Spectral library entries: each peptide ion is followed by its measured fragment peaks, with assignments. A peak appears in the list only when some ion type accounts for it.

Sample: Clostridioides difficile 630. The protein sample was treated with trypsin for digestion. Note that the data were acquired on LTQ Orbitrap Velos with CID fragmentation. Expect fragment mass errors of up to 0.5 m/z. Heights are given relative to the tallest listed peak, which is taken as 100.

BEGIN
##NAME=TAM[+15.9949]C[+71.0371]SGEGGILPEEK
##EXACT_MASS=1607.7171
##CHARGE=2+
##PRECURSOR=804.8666
          m/z интенсивность     отнесение
       258.15             3         y2-18
       276.09             5            y2
       466.24             2            a4
       484.29             3         y4-18
       502.25           100            y4
       503.27            14          y4+i
       597.36             3         y5-18
       615.34            34            y5
       616.38             8          y5+i
       620.24             2         b6-18
       718.97            36         y13^2
       728.45             3            y6
       749.30             3         b7-18
       767.32             6            b7
       768.34             2          b7+i
       785.49             7            y7
       795.88             4 precursor-18^2
       842.51            17            y8
       843.59             5          y8+i
       863.44             2         b9-18
       881.41             2            b9
       971.54             4            y9
       976.41            10        b10-18
       994.43            24           b10
       995.51             7         b10+i
      1028.56            13           y10
      1029.62             5         y10+i
      1079.61             3           a11
      1089.52            30        b11-18
      1090.52            12      b11-18+i
      1107.52            70           b11
      1108.54            28         b11+i
      1115.63             9           y11
      1116.55             3         y11+i
      1289.69            12           y12
      1290.73             6         y12+i
      1333.70             4           b13
      1334.70             2         b13+i
      1462.66             3           b14
END
Probability correct: 0.99

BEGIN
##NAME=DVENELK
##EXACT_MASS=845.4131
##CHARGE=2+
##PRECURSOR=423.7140
          m/z интенсивность     отнесение
       147.13             2            y1
       187.10            29            a2
       215.06            22            b2
       260.18             3            y2
       414.88            27 precursor-18^2
       503.36            10            y4
       587.30             3            b5
       632.37           100            y5
       633.37             4          y5+i
       700.38             4            b6
END
Probability correct: 0.99

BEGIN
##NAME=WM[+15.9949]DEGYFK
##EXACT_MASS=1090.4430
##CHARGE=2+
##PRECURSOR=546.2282
          m/z интенсивность     отнесение
       294.19            32            y2
       334.14            12            b2
       457.27             6            y3
       618.18            19         b5-17
       619.24             5       b5-17+i
       643.33            16            y5
       644.43             6          y5+i
       758.35           100            y6
       759.37            22          y6+i
       781.28            20         b6-17
       782.25             6       b6-17+i
       905.42            23            y7
       906.40             9          y7+i
       945.38             4            b7
END
Probability correct: 0.99